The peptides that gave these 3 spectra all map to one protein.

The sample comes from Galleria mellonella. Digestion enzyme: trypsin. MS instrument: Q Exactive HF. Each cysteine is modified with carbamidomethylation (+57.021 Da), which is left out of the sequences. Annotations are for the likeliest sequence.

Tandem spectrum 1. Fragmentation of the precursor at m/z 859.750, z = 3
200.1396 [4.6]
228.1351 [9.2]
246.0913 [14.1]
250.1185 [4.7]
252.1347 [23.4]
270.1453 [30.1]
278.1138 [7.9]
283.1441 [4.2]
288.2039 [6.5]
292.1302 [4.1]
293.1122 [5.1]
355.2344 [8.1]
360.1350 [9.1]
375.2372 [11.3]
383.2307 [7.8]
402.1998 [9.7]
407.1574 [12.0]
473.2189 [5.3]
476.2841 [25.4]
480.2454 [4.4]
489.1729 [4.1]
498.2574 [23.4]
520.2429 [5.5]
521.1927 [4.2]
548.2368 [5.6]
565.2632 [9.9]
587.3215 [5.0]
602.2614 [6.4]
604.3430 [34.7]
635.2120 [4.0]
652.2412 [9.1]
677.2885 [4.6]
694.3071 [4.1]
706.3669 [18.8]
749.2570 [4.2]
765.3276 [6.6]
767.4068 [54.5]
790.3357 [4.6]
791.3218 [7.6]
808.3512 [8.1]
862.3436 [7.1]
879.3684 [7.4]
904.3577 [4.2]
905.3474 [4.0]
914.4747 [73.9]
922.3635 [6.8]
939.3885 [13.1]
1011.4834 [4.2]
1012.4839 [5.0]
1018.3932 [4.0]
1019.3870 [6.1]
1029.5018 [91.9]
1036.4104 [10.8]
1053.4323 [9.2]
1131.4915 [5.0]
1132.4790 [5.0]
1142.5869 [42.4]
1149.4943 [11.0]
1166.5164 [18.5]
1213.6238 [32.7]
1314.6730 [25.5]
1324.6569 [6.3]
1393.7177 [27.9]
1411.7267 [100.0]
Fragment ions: 200.1396 (internal IN-28), 228.1351 (internal IN), 246.0913 (internal NM), 250.1185 (internal NY-28), 270.1453 (b3-18), 278.1138 (internal NY), 288.2039 (y2), 292.1302 (internal YQ), 293.1122 (internal YE), 360.1350 (internal NMN), 375.2372 (y3), 383.2307 (internal IPTA), 402.1998 (b4), 407.1574 (internal NYE), 473.2189 (internal NMNI), 476.2841 (y4), 498.2574 (internal PTALD), 520.2429 (internal INYE), 548.2368 (b5-17), 565.2632 (b5), 587.3215 (y5-17), 604.3430 (y5), 694.3071 (b6), 706.3669 (y12^2), 767.4068 (y6), 790.3357 (b7-18), 791.3218 (b7-17), 808.3512 (b7), 914.4747 (y7), 922.3635 (b8-17), 939.3885 (b8), 1011.4834 (y8-18), 1012.4839 (y8-17), 1029.5018 (y8), 1036.4104 (b9-17), 1053.4323 (b9), 1142.5869 (y9), 1149.4943 (b10-17), 1166.5164 (b10), 1213.6238 (y10), 1314.6730 (y11), 1393.7177 (y12-18), 1411.7267 (y12)
Plausible peptides: {"SSINYENMNIPTALDFYQTSLR": "99%"}

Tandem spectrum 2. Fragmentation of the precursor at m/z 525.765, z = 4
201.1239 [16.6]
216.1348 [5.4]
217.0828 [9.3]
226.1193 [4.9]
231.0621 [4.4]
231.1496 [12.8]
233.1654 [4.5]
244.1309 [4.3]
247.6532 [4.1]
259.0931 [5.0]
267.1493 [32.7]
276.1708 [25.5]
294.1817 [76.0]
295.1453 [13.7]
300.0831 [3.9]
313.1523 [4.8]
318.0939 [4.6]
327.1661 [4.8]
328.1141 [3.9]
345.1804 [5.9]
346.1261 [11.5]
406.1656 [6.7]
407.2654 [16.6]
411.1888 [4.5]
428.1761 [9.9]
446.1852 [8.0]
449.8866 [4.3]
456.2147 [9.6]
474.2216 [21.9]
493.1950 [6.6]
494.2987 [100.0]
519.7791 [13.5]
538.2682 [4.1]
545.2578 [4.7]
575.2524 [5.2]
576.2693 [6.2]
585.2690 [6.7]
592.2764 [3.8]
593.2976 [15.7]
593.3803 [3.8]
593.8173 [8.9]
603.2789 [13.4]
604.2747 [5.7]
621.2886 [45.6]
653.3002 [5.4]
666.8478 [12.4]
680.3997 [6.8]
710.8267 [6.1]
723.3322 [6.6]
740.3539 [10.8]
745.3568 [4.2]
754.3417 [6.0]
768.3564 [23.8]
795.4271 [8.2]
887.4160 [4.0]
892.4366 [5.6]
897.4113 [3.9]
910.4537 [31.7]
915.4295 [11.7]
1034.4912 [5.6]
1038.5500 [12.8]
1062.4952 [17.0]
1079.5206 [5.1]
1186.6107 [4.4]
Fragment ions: 201.1239 (internal SL), 216.1348 (b2), 217.0828 (internal SE), 231.0621 (internal DD), 244.1309 (internal KD), 247.6532 (y4^2), 259.0931 (internal EE), 267.1493 (internal FF-28), 276.1708 (y2-18), 294.1817 (y2), 295.1453 (internal FF), 300.0831 (internal DDS-18), 318.0939 (internal DDS), 327.1661 (b3-18), 328.1141 (internal SEE-18), 345.1804 (b3), 346.1261 (internal SEE), 407.2654 (y3), 456.2147 (b4-18), 474.2216 (b4), 493.1950 (internal SEEF), 494.2987 (y4), 519.7791 (y9^2), 538.2682 (internal FFKD), 593.2976 (a5), 603.2789 (b5-18), 621.2886 (b5), 666.8478 (y11^2), 680.3997 (y6), 710.8267 (b11^2), 754.3417 (b12^2), 768.3564 (b6), 795.4271 (y7), 892.4366 (y8-18), 897.4113 (b7-18), 910.4537 (y8), 915.4295 (b7), 1038.5500 (y9), 1062.4952 (b8)
Plausible peptides: {"KSEEFFFFKDDSVSLFK": "99%"}

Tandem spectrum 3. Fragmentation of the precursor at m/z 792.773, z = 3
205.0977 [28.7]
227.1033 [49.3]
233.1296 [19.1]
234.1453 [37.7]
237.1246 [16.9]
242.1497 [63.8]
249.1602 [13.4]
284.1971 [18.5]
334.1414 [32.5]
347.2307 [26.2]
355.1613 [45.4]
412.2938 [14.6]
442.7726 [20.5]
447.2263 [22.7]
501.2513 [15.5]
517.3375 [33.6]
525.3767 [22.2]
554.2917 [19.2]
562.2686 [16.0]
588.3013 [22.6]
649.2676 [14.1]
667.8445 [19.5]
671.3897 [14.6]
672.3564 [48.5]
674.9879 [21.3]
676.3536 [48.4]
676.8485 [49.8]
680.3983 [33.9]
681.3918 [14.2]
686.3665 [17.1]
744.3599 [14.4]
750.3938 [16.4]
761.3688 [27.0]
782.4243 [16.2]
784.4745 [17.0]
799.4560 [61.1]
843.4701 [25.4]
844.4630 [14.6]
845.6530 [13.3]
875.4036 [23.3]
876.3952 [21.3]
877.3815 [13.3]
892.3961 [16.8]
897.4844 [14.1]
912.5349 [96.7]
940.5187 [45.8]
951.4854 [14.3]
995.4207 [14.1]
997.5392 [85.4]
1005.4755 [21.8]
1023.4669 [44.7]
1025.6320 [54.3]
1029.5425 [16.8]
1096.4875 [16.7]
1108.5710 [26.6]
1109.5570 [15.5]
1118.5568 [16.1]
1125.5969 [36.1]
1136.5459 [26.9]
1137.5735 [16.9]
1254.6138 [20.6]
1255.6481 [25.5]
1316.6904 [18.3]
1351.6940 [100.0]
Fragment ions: 227.1033 (internal PE), 234.1453 (y2), 242.1497 (b2), 284.1971 (internal GLI), 347.2307 (y3), 355.1613 (internal PEQ), 412.2938 (internal KGLI), 501.2513 (b4), 517.3375 (y5), 554.2917 (y10-18^2), 667.8445 (y12-17^2), 676.3536 (y12^2), 680.3983 (y6), 681.3918 (b12-18^2), 686.3665 (b6), 782.4243 (b7-17), 799.4560 (b7), 843.4701 (y7), 912.5349 (b8), 940.5187 (y8), 997.5392 (y9), 1025.6320 (b9), 1108.5710 (y10-17), 1125.5969 (y10), 1351.6940 (y12)
Plausible peptides: {"IQMQKGLIIPEQGPYYGILSK": "99%"}

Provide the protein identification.
Arylphorin (LOC113516268, Q24995).

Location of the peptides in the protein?
IQMQKGLIIPEQGPYYGILSK (182-202), SSINYENMNIPTALDFYQTSLR (405-426), KSEEFFFFKDDSVSLFK (572-588).

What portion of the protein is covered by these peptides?
The covered part amounts to 60 of 702 residues (9%).